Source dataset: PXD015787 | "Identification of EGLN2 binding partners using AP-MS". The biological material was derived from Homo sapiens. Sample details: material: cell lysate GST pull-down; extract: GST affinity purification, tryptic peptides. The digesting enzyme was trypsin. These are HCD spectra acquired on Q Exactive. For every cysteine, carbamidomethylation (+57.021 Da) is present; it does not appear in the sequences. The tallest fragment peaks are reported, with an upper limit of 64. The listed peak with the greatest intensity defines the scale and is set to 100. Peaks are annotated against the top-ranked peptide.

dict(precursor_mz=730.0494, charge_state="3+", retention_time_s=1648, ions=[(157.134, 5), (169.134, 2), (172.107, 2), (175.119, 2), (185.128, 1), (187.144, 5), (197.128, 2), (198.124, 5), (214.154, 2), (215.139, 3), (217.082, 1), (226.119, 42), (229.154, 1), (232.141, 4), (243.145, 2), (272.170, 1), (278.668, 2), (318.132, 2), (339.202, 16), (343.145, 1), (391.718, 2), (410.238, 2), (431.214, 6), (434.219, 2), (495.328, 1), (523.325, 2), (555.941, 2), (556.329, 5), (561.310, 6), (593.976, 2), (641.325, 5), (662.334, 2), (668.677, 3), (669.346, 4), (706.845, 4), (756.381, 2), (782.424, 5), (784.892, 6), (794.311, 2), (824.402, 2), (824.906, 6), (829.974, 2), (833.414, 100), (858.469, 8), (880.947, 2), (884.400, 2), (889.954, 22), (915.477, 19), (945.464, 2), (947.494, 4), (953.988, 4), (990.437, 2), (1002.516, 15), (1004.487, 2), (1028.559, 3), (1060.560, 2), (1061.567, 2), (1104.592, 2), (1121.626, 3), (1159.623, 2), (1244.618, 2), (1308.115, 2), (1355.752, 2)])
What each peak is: {"175.119": "y1", "556.329": "y5", "278.668": "y5(2+)", "782.424": "y7", "391.718": "y7(2+)", "1121.626": "y10", "561.310": "y10(2+)", "669.346": "y12(2+)", "756.381": "y14(2+)", "784.892": "y15(2+)", "833.414": "y16(2+)", "889.954": "y17(2+)", "953.988": "y18(2+)", "1002.516": "y19(2+)", "668.677": "y19(3+)", "185.128": "b2", "410.238": "b4", "523.325": "b5", "1104.592": "y10-NH3", "824.402": "y16-H2O(2+)", "824.906": "y16-NH3(2+)", "880.947": "y17-H2O(2+)", "945.464": "y18-NH3(2+)", "157.134": "a2", "495.328": "a5", "198.124": "int. PQ-CO", "217.082": "int. SE", "226.119": "int. PQ", "339.202": "int. LPQ"}
Proposed peptide: ALPQLPGSSSEPLEPEPGRAR, probability 99%
Monoisotopic mass: 2187.1284 Da | Mass error: -0.9 ppm | Bond coverage: 11 of 20 | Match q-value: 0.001 | Protein: Prolyl hydroxylase EGLN2 (EGLN2, Q96KS0) | Residues whose order the peaks leave open: A1-L2, S10-E11, P12-E14, P15-E16, P17-A20